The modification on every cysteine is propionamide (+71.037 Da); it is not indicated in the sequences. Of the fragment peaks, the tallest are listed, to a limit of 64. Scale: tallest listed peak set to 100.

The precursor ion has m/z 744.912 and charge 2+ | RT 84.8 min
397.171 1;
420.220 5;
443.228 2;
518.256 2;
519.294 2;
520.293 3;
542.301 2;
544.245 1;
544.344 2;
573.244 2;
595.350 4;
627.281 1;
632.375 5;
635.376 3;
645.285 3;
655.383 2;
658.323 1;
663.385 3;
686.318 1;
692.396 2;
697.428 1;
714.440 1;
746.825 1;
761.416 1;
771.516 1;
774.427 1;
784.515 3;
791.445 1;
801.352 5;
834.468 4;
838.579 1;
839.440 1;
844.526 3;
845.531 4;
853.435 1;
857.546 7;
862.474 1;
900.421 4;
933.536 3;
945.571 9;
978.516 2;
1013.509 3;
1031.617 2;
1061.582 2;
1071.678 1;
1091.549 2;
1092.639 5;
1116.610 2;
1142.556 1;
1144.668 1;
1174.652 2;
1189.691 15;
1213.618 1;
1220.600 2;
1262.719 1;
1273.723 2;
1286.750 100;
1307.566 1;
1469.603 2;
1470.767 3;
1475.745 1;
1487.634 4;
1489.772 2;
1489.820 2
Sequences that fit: {"DSPPFTVILVASSR": "99%"}
Elemental formula: C67H109N17O21
Calculated mass: 1487.7984 Da
Matched intensity: 61%
Protein: Ras-specific guanine nucleotide-releasing factor 1 (RASGRF1, Q13972)
Protein positions: 556-569
Species: Homo sapiens
Order not shown by the fragments: D1-S2, V7-I8, A11-R14
Identified fragments:
- 420.220: y4
- 519.294: y5
- 632.375: y6
- 844.526: y8
- 945.571: y9
- 1092.639: y10
- 1189.691: y11
- 595.350: y11^2
- 1286.750: y12
- 397.171: b4
- 544.245: b5
- 645.285: b6
- 627.281: b6-H2O
- 839.440: b8-H2O
- 443.228: PPFT internal
- 542.301: PPFTV internal
- 655.383: PPFTVI internal

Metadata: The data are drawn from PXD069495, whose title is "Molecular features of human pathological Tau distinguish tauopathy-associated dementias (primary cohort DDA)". The sample originates from Homo sapiens. Sample details: material: cerebral cortex; clinical group: chronic traumatic encephalopathy; extract: sarkosyl-insoluble fraction. Proteins were cut into peptides with trypsin. Spectra from timsTOF Pro.